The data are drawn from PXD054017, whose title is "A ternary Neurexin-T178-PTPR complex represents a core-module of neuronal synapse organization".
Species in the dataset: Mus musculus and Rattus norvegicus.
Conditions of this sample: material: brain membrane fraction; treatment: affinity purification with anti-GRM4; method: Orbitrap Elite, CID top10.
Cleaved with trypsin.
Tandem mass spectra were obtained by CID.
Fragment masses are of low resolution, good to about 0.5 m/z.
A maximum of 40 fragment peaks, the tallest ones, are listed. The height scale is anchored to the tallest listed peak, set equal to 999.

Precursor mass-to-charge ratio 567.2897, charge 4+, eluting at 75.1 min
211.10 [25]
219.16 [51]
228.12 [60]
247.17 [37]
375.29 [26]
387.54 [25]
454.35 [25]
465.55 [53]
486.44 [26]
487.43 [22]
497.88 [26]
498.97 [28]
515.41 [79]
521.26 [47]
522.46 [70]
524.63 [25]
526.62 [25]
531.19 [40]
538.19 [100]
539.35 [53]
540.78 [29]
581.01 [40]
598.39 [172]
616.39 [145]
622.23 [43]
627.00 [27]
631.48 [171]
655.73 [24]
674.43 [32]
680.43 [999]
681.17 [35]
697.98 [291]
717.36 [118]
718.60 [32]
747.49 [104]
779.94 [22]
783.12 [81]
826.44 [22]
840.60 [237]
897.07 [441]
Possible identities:
#1 VQFVIDAVYAMGHALHAMHR - 99%
Calculated monoisotopic mass: 2265.1299 Da
Intensity explained: 76%
Bonds covered: 10 of 19
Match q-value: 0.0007
Assignments: y18+++ at 680.43, y16++ at 897.07, y12++ at 697.98, y15++ at 840.60, y16+++ at 598.39, y17+++ at 631.48, y11++ at 616.39, y19-H2O+++ or y19-NH3+++ at 717.36, y13++ at 747.49, y14++ at 783.12, y9++ at 515.41, b2 at 228.12, y10++ at 581.01, b3 at 375.29, b2-NH3 at 211.10